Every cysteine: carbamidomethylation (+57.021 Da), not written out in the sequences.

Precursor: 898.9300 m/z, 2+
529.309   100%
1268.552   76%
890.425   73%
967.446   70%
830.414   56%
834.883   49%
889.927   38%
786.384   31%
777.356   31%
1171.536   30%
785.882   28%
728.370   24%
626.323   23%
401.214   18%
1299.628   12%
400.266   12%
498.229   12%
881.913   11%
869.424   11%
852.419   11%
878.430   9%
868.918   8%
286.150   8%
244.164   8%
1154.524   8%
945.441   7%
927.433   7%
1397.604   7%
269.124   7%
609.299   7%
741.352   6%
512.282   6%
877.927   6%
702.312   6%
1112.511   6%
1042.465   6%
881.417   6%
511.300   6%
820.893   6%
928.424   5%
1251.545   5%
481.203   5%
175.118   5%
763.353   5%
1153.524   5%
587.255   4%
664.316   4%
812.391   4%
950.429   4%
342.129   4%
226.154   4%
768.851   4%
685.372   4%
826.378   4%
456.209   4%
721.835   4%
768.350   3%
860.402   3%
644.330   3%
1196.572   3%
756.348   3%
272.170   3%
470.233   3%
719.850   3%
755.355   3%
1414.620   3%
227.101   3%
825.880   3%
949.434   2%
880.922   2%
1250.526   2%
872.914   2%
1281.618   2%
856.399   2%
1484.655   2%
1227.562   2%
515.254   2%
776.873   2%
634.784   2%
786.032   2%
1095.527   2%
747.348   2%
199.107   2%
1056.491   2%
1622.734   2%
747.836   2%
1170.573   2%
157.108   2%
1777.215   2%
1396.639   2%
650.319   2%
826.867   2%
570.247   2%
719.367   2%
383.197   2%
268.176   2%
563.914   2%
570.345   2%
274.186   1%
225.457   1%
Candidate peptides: {"PEDRKPEDWDERPK": "99%"}
Modifications: none
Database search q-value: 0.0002
From protein: Calnexin (CANX, P27824)
Position in protein: 279-292
Protein's organism: Homo sapiens
Order not fixed by the main ion series: P1-E2, P6-E7
Explained peaks: 199.107 (a2), 226.154 (y2-H2O), 227.101 (b2), 244.164 (y2), 286.150 (ER internal), 342.129 (b3), 400.266 (y3), 470.233 (a4), 481.203 (b4-NH3), 498.229 (b4), 511.300 (y4-H2O), 512.282 (y4-NH3), 529.309 (y4), 587.255 (WDER internal), 609.299 (b5-NH3), 626.323 (b5), 634.784 (b10^2+), 644.330 (y5), 650.319 (y10^2+), 719.367 (y11-H2O^2+), 719.850 (y11-NH3^2+), 728.370 (y11^2+), 768.350 (b12-H2O^2+), 768.851 (b12-H2O^2+ M+1), 776.873 (y12-H2O^2+), 777.356 (b12^2+), 785.882 (y12^2+), 786.384 (y12^2+ M+1), 825.880 (b13^2+), 826.378 (b13^2+ M+1), 830.414 (y6), 852.419 (b7), 889.927 (p-H2O^2+), 890.425 (p-NH3^2+), 927.433 (y7-H2O), 945.441 (y7), 949.434 (b8-H2O), 967.446 (b8), 1153.524 (b9), 1171.536 (y9), 1268.552 (b10), 1281.618 (y10-H2O), 1299.628 (y10), 1397.604 (b11)

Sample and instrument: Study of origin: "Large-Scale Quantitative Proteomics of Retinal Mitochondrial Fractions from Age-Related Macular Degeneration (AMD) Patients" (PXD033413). The origin of the sample is Homo sapiens. Recorded for this sample: material: retinal pigment epithelium, organelle-enriched fraction; clinical group: early AMD (Minnesota Grading System stage 2). The digesting enzyme was trypsin. Data acquired on Orbitrap Fusion Lumos.